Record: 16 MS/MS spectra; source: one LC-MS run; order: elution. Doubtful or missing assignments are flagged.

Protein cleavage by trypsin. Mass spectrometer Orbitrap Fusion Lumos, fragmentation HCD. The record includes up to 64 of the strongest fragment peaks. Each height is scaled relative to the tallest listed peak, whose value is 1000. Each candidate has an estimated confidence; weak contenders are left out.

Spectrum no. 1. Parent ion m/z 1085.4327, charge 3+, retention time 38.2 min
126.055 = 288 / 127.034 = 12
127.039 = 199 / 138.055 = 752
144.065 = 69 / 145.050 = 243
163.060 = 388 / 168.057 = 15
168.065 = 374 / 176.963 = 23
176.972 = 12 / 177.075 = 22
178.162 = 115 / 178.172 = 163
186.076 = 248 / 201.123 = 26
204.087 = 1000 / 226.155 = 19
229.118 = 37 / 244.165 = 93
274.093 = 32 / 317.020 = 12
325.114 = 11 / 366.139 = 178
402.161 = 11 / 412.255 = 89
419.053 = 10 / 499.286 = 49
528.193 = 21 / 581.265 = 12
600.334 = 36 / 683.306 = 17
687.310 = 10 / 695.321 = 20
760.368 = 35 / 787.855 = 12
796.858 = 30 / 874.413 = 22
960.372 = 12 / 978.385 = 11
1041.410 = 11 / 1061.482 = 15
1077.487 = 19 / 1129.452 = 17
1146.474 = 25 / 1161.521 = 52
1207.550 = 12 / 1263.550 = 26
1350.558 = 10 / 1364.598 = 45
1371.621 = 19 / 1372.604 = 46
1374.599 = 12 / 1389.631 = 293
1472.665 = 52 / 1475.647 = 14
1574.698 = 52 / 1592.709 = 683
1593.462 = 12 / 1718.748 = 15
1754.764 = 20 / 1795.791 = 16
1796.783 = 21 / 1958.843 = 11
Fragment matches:
- 244.165: y2 +PK
- 412.255: y4 +PA
- 499.286: y5 +S
- 600.334: y6 +T
- 760.368: y7 +C[+57.0215]
- 874.413: y8 +N
- 1161.521: y11 +TGE
- 581.265: y11++
- 229.118: b2 +VE
- 978.385: b9
- 1146.474: b11 +PA
- 226.155: y2-H2O
- 960.372: b9-H2O
- 1129.452: b11-NH3
- 201.123: a2
- 138.055: HexNAc fragment oxonium
- 144.065: HexNAc fragment oxonium
- 168.065: HexNAc-2H2O oxonium
- 186.076: HexNAc-H2O oxonium
- 204.087: HexNAc oxonium
- 366.139: HexHexNAc oxonium
- 528.193: Hex2HexNAc oxonium
- 695.321: Y0++
- 796.858: Y1++
- 1389.631: Y0
- 1592.709: Y1
- 1795.791: Y2
- 402.161: internal-TGEN
- 1796.783: Y2 13C
Best match: VETGEN[+1864.6342]C[+57.0215]TSPAPK (very likely, 90%)
Species: Mus musculus; Order not fixed by the main ion series: V1-E2, T3-E5, P10-A11, P12-K13

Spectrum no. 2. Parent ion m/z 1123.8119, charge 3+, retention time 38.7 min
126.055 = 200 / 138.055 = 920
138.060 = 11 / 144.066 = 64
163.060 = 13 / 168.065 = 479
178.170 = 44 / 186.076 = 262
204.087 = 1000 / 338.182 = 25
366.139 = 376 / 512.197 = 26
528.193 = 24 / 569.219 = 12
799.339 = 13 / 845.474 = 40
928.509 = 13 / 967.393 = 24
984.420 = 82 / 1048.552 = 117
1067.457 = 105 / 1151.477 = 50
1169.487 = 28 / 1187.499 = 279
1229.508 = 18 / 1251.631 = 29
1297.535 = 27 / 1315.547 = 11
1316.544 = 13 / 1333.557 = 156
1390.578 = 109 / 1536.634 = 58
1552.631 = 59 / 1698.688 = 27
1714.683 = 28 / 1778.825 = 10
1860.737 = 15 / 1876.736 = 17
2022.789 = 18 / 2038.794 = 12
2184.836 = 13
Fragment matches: nothing assigned
Best match: no peptide assigned

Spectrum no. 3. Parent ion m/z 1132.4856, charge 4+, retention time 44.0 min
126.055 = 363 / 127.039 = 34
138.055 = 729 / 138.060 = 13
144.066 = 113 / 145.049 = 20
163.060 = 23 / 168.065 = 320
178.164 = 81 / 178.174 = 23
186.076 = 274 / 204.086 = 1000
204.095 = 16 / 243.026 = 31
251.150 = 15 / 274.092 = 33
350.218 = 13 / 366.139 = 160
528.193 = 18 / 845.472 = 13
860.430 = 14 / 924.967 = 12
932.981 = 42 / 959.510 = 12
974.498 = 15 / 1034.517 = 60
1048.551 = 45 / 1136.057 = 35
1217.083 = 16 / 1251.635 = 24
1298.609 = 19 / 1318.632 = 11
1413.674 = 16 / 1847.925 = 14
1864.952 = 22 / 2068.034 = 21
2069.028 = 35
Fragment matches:
- 251.150: b2 +IH
- 350.218: b3 +V
- 860.430: b9
- 959.510: b10 +V
- 138.055: HexNAc fragment oxonium
- 144.066: HexNAc fragment oxonium
- 168.065: HexNAc-2H2O oxonium
- 186.076: HexNAc-H2O oxonium
- 204.086: HexNAc oxonium
- 366.139: HexHexNAc oxonium
- 528.193: Hex2HexNAc oxonium
- 932.981: Y1++
- 1034.517: Y2++
- 1864.952: Y1
- 2068.034: Y2
- 2069.028: Y2 13C
Best match: IHVAGGTHSVNQTVNK carrying about 2864 Da of N-glycan of unsettled composition, taking the precursor as the M+1 isotope peak (very likely, 90%)

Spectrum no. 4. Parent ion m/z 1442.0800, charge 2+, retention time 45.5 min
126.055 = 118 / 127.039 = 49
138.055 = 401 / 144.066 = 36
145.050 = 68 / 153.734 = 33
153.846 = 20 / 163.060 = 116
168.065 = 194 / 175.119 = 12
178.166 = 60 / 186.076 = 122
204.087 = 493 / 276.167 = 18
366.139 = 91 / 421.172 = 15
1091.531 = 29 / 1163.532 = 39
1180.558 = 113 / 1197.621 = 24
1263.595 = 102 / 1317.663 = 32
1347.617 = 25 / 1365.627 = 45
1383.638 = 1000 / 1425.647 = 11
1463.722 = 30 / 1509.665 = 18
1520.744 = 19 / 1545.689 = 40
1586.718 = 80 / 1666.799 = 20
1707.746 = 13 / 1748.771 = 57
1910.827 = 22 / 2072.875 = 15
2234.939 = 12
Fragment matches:
- 175.119: y1 +R
- 276.167: y2 +T
- 421.172: b3 +YEQ
- 138.055: HexNAc fragment oxonium
- 144.066: HexNAc fragment oxonium
- 168.065: HexNAc-2H2O oxonium
- 186.076: HexNAc-H2O oxonium
- 204.087: HexNAc oxonium
- 366.139: HexHexNAc oxonium
- 1180.558: Y0
- 1383.638: Y1
- 1586.718: Y2
- 1748.771: Y3
- 1910.827: Y4
- 2072.875: Y5
Best match: YEQLQN[+1702.5813]ETR (very likely, 90%)
Order not fixed by the main ion series: Y1-Q3, L4-E7

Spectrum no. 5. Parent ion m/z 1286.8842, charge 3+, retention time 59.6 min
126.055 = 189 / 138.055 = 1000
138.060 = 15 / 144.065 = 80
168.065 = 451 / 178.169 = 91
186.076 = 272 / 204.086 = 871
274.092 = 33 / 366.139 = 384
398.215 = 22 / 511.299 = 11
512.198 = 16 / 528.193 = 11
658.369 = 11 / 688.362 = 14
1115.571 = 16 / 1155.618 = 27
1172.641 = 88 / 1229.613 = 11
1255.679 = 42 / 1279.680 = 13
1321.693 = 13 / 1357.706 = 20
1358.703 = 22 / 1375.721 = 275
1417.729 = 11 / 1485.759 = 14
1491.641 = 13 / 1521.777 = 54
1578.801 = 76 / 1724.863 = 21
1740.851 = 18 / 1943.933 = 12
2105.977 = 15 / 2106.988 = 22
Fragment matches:
- 398.215: y3 +HNK
- 511.299: y4 +L
- 658.369: y5 +F
- 138.055: HexNAc fragment oxonium
- 144.065: HexNAc fragment oxonium
- 168.065: HexNAc-2H2O oxonium
- 186.076: HexNAc-H2O oxonium
- 204.086: HexNAc oxonium
- 366.139: HexHexNAc oxonium
- 512.198: HexHexNAcFuc oxonium
- 528.193: Hex2HexNAc oxonium
- 688.362: Y1++
- 1172.641: Y0
- 1375.721: Y1
- 1521.777: Y1+Fuc
- 1578.801: Y2
- 1724.863: Y2+Fuc
- 1740.851: Y3
Best match: LVNSTFLHNK with an N-glycan of about 2686 Da, composition not settled (very likely, 90%)

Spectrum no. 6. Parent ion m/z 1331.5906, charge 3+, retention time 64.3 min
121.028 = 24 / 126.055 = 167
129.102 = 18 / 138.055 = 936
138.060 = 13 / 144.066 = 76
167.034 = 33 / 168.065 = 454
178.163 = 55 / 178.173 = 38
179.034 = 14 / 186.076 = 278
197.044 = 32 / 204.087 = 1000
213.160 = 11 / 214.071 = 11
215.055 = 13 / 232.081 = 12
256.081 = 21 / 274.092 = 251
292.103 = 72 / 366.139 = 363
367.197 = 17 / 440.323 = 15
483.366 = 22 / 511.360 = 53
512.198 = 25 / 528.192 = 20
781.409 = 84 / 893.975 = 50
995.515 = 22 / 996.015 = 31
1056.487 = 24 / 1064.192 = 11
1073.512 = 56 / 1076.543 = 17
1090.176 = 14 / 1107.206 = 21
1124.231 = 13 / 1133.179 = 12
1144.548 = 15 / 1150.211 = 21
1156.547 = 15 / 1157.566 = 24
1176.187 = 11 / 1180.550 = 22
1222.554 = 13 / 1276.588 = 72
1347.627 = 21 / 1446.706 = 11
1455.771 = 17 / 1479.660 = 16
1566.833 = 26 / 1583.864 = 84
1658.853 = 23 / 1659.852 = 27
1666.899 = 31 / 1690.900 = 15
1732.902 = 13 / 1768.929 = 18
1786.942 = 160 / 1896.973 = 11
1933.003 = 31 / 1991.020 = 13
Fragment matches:
- 1073.512: y10
- 1144.548: y11 +A
- 1455.771: y14 +VLV
- 440.323: b4
- 511.360: b5 +A
- 129.102: y1-H2O
- 1056.487: y10-NH3
- 483.366: a5
- 138.055: HexNAc fragment oxonium
- 144.066: HexNAc fragment oxonium
- 168.065: HexNAc-2H2O oxonium
- 186.076: HexNAc-H2O oxonium
- 204.087: HexNAc oxonium
- 274.092: NeuAc-H2O oxonium
- 292.103: NeuAc oxonium
- 366.139: HexHexNAc oxonium
- 512.198: HexHexNAcFuc oxonium
- 528.192: Hex2HexNAc oxonium
- 893.975: Y1++
- 995.515: Y2++
- 1076.543: Y3++
- 1157.566: Y4++
- 1583.864: Y0
- 1786.942: Y1
- 1933.003: Y1+Fuc
- 213.160: internal-VL
- 996.015: Y2++ 13C
Best match: KVLVAPPSEEANTTK, glycosylated (about 2409 Da of glycan, composition uncertain) (very likely, 90%)

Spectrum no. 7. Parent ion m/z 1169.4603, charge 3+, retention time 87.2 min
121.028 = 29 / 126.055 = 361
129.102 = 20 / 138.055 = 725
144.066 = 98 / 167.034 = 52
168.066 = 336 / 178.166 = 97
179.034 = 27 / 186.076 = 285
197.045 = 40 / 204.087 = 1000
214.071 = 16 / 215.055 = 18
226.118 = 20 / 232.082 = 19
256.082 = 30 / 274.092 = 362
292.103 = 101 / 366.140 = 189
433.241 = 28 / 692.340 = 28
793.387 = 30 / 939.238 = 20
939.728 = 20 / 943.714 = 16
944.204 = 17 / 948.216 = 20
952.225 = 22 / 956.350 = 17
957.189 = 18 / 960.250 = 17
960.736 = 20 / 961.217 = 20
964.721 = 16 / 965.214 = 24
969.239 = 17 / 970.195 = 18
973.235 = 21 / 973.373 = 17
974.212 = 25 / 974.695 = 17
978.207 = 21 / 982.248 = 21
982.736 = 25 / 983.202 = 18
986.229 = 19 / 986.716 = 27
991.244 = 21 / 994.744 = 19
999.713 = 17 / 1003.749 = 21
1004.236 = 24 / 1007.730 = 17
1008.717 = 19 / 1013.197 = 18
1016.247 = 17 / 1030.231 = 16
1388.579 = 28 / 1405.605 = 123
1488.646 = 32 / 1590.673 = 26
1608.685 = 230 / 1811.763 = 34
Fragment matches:
- 433.241: y4
- 692.340: y6 +C[+57.0215]V
- 793.387: y7 +T
- 973.373: b8
- 129.102: y1-H2O
- 956.350: b8-NH3
- 138.055: HexNAc fragment oxonium
- 144.066: HexNAc fragment oxonium
- 168.066: HexNAc-2H2O oxonium
- 186.076: HexNAc-H2O oxonium
- 204.087: HexNAc oxonium
- 274.092: NeuAc-H2O oxonium
- 292.103: NeuAc oxonium
- 366.140: HexHexNAc oxonium
- 1405.605: Y0
- 1608.685: Y1
- 1811.763: Y2
Best match: DYGN[+2100.7615]YTC[+57.0215]VATNK (very likely, 90%)
Order not fixed by the main ion series: D1-Y5, C7-V8, A9-K12

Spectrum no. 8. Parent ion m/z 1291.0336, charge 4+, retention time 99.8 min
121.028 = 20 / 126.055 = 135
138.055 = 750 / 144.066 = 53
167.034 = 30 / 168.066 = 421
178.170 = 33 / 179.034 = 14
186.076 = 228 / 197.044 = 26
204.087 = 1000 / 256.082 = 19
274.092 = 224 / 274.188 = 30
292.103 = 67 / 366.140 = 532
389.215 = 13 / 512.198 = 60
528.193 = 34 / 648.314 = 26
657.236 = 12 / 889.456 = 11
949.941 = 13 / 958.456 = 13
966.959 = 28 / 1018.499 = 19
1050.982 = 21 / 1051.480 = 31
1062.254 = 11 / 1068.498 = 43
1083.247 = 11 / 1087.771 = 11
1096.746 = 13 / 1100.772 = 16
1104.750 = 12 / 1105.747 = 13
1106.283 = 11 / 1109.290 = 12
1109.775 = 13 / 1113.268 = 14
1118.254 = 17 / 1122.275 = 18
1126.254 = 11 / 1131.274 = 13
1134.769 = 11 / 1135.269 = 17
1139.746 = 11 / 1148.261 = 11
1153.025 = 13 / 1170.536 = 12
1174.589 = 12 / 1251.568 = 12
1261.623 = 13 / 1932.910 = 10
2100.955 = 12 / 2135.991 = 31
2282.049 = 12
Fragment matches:
- 274.188: y2 +VR
- 389.215: y3 +D
- 648.314: y5 +C[+57.0215]V
- 889.456: y7 +QI
- 1018.499: y8 +E
- 1174.589: y10 +GV
- 1261.623: y11 +S
- 138.055: HexNAc fragment oxonium
- 144.066: HexNAc fragment oxonium
- 168.066: HexNAc-2H2O oxonium
- 186.076: HexNAc-H2O oxonium
- 204.087: HexNAc oxonium
- 274.092: NeuAc-H2O oxonium
- 292.103: NeuAc oxonium
- 366.140: HexHexNAc oxonium
- 512.198: HexHexNAcFuc oxonium
- 528.193: Hex2HexNAc oxonium
- 657.236: HexHexNAcNeuAc oxonium
- 966.959: Y0++
- 1068.498: Y1++
- 1932.910: Y0
- 2135.991: Y1
- 2282.049: Y1+Fuc
Best match: SPQSNGTSGVEQIC[+57.0215]VDVR, glycosylated (about 3227 Da of glycan, composition uncertain), taking the precursor as the M+1 isotope peak (very likely, 90%)

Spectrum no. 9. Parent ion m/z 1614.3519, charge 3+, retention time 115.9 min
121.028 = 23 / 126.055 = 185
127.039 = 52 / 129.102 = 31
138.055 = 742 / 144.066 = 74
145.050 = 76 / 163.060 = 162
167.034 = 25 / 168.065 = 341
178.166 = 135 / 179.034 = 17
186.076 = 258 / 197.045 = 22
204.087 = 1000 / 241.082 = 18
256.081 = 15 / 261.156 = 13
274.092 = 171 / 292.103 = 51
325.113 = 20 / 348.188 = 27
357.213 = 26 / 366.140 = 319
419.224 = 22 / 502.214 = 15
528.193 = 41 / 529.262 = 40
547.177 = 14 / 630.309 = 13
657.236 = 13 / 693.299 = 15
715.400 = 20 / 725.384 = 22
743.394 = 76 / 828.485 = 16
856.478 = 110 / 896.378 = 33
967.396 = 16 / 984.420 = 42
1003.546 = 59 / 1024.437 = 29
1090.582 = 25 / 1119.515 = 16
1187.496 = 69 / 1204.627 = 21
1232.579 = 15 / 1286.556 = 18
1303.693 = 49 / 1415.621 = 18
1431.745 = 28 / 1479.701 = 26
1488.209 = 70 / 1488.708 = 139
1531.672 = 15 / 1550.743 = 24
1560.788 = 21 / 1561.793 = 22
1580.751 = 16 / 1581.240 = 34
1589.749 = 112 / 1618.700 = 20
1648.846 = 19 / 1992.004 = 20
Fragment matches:
- 261.156: y2 +NK
- 348.188: y3 +S
- 419.224: y4 +A
- 693.299: y6 +C[+57.0215]N
- 984.420: y8 +YQ
- 1415.621: y13
- 357.213: b3 +KID
- 529.262: b5 +GD
- 630.309: b6 +T
- 743.394: b7 +I
- 856.478: b8 +I
- 1003.546: b9 +F
- 1090.582: b10 +S
- 1204.627: b11 +N
- 1303.693: b12 +V
- 1431.745: b13 +Q
- 1560.788: b14 +E
- 1992.004: b19
- 129.102: y1-H2O
- 967.396: y8-NH3
- 725.384: b7-H2O
- 715.400: a7
- 828.485: a8
- 138.055: HexNAc fragment oxonium
- 144.066: HexNAc fragment oxonium
- 168.065: HexNAc-2H2O oxonium
- 186.076: HexNAc-H2O oxonium
- 204.087: HexNAc oxonium
- 366.140: HexHexNAc oxonium
- 528.193: Hex2HexNAc oxonium
- 1488.209: Y0++
- 1589.749: Y1++
- 1488.708: Y0++ 13C
- 1561.793: b14 13C
Best match: KIDGDTIIFSNVQESSSAVYQC[+57.0215]NASNK with an N-glycan of about 1865 Da, composition not settled, taking the precursor as the M+1 isotope peak (very likely, 90%)

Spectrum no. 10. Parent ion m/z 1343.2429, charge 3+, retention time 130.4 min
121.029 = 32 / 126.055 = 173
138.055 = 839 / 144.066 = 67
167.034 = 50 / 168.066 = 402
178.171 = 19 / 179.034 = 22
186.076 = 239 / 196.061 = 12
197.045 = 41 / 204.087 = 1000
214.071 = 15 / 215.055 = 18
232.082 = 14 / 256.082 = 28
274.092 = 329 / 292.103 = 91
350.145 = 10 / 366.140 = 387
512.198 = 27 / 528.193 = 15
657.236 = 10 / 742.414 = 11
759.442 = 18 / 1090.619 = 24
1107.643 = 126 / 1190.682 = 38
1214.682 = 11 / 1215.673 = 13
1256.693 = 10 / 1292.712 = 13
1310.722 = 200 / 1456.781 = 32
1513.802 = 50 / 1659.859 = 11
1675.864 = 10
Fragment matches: nothing assigned
Best match: no peptide assigned

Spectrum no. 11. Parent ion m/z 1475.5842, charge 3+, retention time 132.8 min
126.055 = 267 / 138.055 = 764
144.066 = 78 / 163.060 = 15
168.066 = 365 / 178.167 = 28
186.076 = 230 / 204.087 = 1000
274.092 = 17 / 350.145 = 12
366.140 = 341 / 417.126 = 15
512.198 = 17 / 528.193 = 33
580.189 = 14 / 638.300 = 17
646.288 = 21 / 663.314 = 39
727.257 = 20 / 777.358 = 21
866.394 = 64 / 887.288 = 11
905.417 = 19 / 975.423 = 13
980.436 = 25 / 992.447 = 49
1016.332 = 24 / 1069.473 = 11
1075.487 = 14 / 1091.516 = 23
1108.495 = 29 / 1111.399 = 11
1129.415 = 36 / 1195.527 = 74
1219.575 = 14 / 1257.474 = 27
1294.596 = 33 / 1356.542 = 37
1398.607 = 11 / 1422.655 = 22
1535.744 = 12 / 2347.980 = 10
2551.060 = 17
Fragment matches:
- 663.314: y6
- 777.358: y7 +N
- 905.417: y9 +GA
- 992.447: y10 +S
- 1091.516: y11 +V
- 1219.575: y12 +Q
- 417.126: b4
- 580.189: b5 +Y
- 727.257: b6 +F
- 887.288: b7 +C[+57.0215]
- 1016.332: b8 +E
- 1129.415: b9 +L
- 1257.474: b10 +Q
- 1356.542: b11 +V
- 646.288: y6-NH3
- 975.423: y10-NH3
- 1111.399: b9-H2O
- 138.055: HexNAc fragment oxonium
- 144.066: HexNAc fragment oxonium
- 168.066: HexNAc-2H2O oxonium
- 186.076: HexNAc-H2O oxonium
- 204.087: HexNAc oxonium
- 366.140: HexHexNAc oxonium
- 512.198: HexHexNAcFuc oxonium
- 528.193: Hex2HexNAc oxonium
- 2347.980: Y0
- 2551.060: Y1
Best match: DEGDYFC[+57.0215]ELQVSGANPMSSNK carrying about 2077 Da of N-glycan of unsettled composition (very likely, 90%)

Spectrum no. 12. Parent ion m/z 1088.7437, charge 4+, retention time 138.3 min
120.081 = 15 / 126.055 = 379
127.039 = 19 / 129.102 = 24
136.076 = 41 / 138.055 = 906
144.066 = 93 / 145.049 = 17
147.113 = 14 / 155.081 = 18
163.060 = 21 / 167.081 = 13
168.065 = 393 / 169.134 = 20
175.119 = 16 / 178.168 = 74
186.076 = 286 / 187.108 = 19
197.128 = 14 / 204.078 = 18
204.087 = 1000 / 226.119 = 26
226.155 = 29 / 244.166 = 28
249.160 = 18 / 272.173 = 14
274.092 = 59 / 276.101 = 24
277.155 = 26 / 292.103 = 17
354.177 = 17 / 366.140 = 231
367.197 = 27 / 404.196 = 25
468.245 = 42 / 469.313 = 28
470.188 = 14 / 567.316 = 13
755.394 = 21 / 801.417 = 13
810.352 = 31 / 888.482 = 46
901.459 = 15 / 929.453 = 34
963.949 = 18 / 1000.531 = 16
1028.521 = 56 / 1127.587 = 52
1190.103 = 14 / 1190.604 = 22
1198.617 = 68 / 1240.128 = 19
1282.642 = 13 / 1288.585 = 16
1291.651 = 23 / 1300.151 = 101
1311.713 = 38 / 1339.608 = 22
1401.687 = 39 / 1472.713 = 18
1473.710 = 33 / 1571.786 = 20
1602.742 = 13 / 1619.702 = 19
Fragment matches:
- 147.113: y1 +K
- 367.197: y3 +GY
- 468.245: y4 +T
- 567.316: y5 +V
- 755.394: y7 +ST
- 277.155: b2 +YI
- 929.453: b7
- 1028.521: b8 +V
- 1127.587: b9 +V
- 1198.617: b10 +A
- 1311.713: b11 +L
- 129.102: y1-H2O
- 249.160: a2
- 901.459: a7
- 1000.531: a8
- 138.055: HexNAc fragment oxonium
- 144.066: HexNAc fragment oxonium
- 168.065: HexNAc-2H2O oxonium
- 186.076: HexNAc-H2O oxonium
- 204.087: HexNAc oxonium
- 366.140: HexHexNAc oxonium
- 1300.151: Y1++
- 1401.687: Y2++
- 136.076: Y immonium
Best match: YIITWDHVVALSNESTVTGYK plus an N-glycan near 1956 Da; its composition is open (very likely, 90%)

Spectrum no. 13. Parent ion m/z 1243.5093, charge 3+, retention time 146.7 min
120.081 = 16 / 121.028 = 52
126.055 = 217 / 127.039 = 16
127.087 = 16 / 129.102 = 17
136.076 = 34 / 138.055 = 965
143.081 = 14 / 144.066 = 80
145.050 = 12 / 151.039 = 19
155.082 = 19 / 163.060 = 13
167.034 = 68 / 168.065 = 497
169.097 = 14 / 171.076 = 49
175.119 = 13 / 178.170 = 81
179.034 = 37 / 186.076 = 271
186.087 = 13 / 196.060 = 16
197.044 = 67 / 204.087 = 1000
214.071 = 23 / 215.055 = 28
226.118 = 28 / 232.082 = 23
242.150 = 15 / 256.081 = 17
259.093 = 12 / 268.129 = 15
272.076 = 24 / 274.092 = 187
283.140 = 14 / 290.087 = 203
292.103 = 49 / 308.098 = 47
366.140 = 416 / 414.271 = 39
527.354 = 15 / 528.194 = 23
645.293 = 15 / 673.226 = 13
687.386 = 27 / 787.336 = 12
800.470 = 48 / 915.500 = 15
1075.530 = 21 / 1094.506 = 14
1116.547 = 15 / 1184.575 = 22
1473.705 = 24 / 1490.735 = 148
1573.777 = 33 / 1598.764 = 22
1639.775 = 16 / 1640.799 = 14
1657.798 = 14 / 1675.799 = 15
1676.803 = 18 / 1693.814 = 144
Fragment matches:
- 414.271: y4
- 527.354: y5 +I
- 687.386: y6 +C[+57.0215]
- 800.470: y7 +L
- 915.500: y8 +D
- 1075.530: y9 +C[+57.0215]
- 129.102: y1-H2O
- 787.336: b7-NH3
- 138.055: HexNAc fragment oxonium
- 144.066: HexNAc fragment oxonium
- 168.065: HexNAc-2H2O oxonium
- 186.076: HexNAc-H2O oxonium
- 204.087: HexNAc oxonium
- 274.092: NeuAc-H2O oxonium
- 292.103: NeuAc oxonium
- 366.140: HexHexNAc oxonium
- 528.194: Hex2HexNAc oxonium
- 1490.735: Y0
- 1693.814: Y1
- 127.087: internal-GP-CO
- 155.082: internal-GP
Best match: NSTLC[+57.0215]DLC[+57.0215]IGPLK plus an N-glycan near 2238 Da; its composition is open (very likely, 90%)

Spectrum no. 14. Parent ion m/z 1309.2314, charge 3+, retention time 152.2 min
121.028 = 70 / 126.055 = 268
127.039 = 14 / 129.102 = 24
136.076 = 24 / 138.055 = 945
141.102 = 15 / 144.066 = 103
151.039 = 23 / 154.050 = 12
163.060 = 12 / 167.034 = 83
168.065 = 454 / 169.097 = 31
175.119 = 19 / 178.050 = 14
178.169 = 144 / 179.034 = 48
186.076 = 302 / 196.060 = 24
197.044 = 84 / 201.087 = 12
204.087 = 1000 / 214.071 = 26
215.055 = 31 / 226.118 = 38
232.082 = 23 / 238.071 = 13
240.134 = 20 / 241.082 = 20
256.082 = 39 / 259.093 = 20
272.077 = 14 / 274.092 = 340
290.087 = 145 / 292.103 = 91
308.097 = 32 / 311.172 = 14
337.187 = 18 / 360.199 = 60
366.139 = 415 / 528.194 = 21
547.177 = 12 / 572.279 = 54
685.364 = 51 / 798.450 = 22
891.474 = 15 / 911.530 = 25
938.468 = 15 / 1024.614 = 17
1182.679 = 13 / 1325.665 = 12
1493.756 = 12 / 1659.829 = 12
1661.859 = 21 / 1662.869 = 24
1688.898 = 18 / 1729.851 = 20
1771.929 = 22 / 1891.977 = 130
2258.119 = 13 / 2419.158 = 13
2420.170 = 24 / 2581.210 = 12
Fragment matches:
- 175.119: y1 +R
- 360.199: y3 +QG
- 572.279: y5 +PD
- 685.364: y6 +L
- 798.450: y7 +I
- 911.530: y8 +L
- 1024.614: y9 +L
- 1182.679: y11 +SA
- 138.055: HexNAc fragment oxonium
- 144.066: HexNAc fragment oxonium
- 168.065: HexNAc-2H2O oxonium
- 186.076: HexNAc-H2O oxonium
- 204.087: HexNAc oxonium
- 290.087: NeuGc-H2O oxonium
- 308.097: NeuGc oxonium
- 366.139: HexHexNAc oxonium
- 528.194: Hex2HexNAc oxonium
- 1688.898: Y0
- 1891.977: Y1
- 2419.158: Y4
- 2581.210: Y5
- 136.076: Y immonium
- 2420.170: Y4 13C
Best match: YTGNASALLILPDQGR carrying about 2237 Da of N-glycan of unsettled composition (very likely, 90%)

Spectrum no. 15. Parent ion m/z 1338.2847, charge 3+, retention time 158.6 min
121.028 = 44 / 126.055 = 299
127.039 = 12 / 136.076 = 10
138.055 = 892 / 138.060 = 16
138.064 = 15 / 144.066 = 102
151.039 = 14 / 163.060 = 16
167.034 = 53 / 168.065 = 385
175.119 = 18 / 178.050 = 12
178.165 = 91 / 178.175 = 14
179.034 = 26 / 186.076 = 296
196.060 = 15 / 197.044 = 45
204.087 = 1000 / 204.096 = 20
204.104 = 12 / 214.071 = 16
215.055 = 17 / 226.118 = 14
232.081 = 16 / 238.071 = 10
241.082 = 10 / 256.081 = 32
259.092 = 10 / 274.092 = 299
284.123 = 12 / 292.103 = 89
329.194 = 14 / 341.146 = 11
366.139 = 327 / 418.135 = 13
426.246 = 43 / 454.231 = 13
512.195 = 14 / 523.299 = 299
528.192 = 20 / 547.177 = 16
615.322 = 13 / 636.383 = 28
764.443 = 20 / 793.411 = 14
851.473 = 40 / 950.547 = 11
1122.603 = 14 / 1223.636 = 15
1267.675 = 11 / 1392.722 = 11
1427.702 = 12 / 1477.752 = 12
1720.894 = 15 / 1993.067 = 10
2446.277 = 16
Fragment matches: nothing assigned
Best match: none found

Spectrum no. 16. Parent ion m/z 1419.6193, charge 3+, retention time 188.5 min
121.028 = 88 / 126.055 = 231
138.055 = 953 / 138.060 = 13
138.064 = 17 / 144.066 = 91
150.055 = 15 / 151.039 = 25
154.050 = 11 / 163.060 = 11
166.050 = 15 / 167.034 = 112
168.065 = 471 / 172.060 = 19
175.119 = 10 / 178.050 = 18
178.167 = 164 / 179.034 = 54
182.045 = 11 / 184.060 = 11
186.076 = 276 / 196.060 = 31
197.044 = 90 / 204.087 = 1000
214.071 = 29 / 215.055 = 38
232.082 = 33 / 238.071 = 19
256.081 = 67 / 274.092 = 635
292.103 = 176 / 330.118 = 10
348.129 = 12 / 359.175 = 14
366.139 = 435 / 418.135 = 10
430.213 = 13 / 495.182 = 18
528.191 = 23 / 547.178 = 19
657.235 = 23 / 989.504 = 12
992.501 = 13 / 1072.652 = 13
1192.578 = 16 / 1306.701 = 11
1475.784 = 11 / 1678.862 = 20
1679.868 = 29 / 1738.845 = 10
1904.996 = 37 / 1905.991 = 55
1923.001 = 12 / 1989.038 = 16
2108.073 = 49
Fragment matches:
- 989.504: y8
- 1475.784: y12
- 359.175: b3 +LMN
- 430.213: b4 +A
- 138.055: HexNAc fragment oxonium
- 144.066: HexNAc fragment oxonium
- 168.065: HexNAc-2H2O oxonium
- 186.076: HexNAc-H2O oxonium
- 204.087: HexNAc oxonium
- 274.092: NeuAc-H2O oxonium
- 292.103: NeuAc oxonium
- 366.139: HexHexNAc oxonium
- 528.191: Hex2HexNAc oxonium
- 657.235: HexHexNAcNeuAc oxonium
- 1904.996: Y0
- 2108.073: Y1
- 1905.991: Y0 13C
Best match: LMNAPLYLAEWQNITK with an N-glycan of about 2352 Da, composition not settled (very likely, 90%)